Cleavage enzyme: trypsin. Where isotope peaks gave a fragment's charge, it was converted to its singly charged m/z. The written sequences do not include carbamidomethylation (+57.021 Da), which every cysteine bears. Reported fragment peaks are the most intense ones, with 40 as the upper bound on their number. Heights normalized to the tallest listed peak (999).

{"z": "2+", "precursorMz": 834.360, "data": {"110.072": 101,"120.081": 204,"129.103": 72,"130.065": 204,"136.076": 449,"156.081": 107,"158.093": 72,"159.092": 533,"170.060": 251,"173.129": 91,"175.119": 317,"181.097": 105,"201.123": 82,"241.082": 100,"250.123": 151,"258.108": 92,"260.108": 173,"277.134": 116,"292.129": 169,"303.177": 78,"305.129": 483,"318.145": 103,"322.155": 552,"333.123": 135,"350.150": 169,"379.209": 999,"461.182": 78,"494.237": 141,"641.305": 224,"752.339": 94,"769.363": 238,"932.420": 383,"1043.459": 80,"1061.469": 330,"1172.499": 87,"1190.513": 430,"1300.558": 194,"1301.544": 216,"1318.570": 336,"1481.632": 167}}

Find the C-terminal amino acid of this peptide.
R = arginine.

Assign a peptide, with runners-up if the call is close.
WYQEEYQFDGFR
Conf.: 0.99

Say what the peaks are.
F immonium = 120.081; Y immonium = 136.076; y1-NH3 = 158.093; W immonium = 159.092; y1 = 175.119; int QE = 258.108; int YQ = 292.129; a2 = 322.155; b2 = 350.150; y3 = 379.209; b3-NH3 = 461.182; y4 = 494.237; y5 = 641.305; y6-NH3 = 752.339; y6 = 769.363; y7 = 932.420; y8-H2O = 1043.459; y8 = 1061.469; y9-H2O = 1172.499; y9 = 1190.513; y10-H2O = 1300.558; y10-NH3 = 1301.544; y10 = 1318.570; y11 = 1481.632

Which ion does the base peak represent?
The ion at m/z 379.209 is y3, corresponding to the last 3 residues (GFR), charge 1+.

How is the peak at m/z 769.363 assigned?
The signal at m/z 769.363 corresponds to y6, namely the last 6 residues (QFDGFR), charge 1+.